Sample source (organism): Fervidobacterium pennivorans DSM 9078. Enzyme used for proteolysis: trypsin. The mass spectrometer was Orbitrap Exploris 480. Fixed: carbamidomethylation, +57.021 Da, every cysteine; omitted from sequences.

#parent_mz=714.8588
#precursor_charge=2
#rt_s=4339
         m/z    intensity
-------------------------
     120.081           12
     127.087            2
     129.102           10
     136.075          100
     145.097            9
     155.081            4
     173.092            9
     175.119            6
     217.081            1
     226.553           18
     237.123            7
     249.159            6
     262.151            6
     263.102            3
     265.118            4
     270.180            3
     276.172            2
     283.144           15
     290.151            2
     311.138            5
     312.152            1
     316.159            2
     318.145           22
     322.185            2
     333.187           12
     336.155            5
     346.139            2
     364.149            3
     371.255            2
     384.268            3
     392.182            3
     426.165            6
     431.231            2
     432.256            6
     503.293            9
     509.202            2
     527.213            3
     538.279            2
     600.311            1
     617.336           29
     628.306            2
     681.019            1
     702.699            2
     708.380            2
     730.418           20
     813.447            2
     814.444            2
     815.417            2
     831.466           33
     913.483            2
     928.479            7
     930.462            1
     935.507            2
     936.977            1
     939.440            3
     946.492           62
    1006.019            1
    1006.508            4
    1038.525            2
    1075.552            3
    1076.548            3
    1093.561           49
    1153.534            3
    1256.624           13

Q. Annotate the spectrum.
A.
y(1) +R 175.12
y(2) +S 262.15
y(3) +A 333.19
y(4) +V 432.26
y(5) +A 503.29
y(6) +N 617.34
y(7) +L 730.42
y(8) +T 831.47
y(9) +D 946.49
y(10) +F 1093.56
y(11) +Y 1256.62
b(2) +AT 173.09
b(3) +Y 336.16
y(3)-NH3 316.16
y(6)-NH3 600.31
y(8)-NH3 814.44
y(9)-H2O 928.48
y(10)-H2O 1075.55
y(10)-H2O 2+ 538.28
b(2)-H2O 155.08
b(3)-H2O 318.15
a(2) 145.10
int DT 217.08
int TY-CO 237.12
int FD 263.10
int TY 265.12
int YF-CO 283.14
int YF 311.14
int FDT-H2O 346.14
int FDT 364.15
int YFD 426.17
int TYFD 527.21
Imm-F 120.08
Imm-Y 136.08
y(10)-H2O iso1 1076.55

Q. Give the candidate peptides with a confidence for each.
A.
#1 ATYFDTLNAVASR [high]

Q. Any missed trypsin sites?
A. No, none.